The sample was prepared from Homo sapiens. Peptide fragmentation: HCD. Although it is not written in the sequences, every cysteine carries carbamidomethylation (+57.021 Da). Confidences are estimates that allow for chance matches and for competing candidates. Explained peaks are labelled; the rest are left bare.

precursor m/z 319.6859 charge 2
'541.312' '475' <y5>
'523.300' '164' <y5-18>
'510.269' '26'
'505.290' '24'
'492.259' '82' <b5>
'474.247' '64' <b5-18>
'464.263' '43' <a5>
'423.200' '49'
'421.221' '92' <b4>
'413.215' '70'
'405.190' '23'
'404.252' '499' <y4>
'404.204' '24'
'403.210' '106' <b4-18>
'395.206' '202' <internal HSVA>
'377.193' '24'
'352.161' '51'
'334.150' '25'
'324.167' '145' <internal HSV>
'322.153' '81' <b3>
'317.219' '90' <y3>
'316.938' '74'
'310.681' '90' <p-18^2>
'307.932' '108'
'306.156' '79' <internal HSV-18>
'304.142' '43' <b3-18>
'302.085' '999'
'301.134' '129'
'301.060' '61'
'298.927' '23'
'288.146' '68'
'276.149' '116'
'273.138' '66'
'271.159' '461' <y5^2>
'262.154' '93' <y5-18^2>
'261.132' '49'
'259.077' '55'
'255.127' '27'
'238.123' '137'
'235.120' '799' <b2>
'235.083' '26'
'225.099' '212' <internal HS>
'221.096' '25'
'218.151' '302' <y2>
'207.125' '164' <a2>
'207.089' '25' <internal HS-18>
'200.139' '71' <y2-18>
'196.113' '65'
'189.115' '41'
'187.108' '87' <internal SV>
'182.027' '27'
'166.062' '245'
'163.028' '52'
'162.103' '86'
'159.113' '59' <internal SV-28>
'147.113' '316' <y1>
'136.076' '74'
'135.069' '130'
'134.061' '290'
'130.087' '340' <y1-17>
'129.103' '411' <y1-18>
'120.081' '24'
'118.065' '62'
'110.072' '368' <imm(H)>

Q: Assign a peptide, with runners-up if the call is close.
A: PHSVAK
Conf.: secure

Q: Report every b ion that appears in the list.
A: b2, b3, b4 and b5.

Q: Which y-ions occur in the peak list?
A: y1, y2, y3, y4 and y5.

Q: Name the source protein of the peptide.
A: Beta-glucuronidase (GUSB, P08236), residues 636 to 641.

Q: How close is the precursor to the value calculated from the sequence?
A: A theoretical m/z of 319.6847 puts the error at +3.9 ppm.